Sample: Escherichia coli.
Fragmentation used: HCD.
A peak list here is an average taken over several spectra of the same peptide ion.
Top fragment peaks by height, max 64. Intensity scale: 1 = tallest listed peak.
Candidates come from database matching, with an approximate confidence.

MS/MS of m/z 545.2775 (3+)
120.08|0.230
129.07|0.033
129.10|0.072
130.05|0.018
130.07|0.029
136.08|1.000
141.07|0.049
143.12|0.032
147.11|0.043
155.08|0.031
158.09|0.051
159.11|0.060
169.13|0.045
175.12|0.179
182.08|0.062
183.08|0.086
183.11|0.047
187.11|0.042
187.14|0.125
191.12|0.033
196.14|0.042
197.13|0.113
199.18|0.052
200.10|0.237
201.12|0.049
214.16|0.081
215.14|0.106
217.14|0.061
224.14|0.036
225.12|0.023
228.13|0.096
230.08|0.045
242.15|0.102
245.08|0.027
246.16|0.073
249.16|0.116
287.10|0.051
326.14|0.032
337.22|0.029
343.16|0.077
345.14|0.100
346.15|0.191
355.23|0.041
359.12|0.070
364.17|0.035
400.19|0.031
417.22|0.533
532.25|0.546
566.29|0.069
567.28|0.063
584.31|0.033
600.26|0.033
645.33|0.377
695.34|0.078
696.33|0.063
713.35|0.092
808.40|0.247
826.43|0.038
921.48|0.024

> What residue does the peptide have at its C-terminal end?
That is arginine (R).

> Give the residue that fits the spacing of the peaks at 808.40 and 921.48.
The spacing of 113.08 matches leucine or isoleucine (L/I), whose residue mass is 113.08.

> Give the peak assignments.
y1: 175.12
y2: 246.16
y4: 417.22
y5: 532.25
y6: 645.33
y7: 808.40
y8: 921.48
b2: 242.15
b3: 355.23
b5: 584.31
b6: 713.35
b7: 826.43
y1-17: 158.09
y4-17: 400.19
b2-18: 224.14
b2-17: 225.12
b3-18: 337.22
b5-18: 566.29
b6-18: 695.34
b6-17: 696.33
a2: 214.16
internal-IN: 228.13
internal-ND: 230.08
internal-DE: 245.08
internal-DGN: 287.10
internal-IND: 343.16
internal-NDE: 359.12
imm. Y: 136.08

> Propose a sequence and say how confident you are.
QIINDELYLDGNAR
ID confidence: 99%

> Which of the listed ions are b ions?
b2, b3, b5, b6 and b7.

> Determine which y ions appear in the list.
y1, y2, y4, y5, y6, y7 and y8.

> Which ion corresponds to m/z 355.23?
m/z 355.23 is identified as b3, representing the first 3 residues (QII), charge 1+.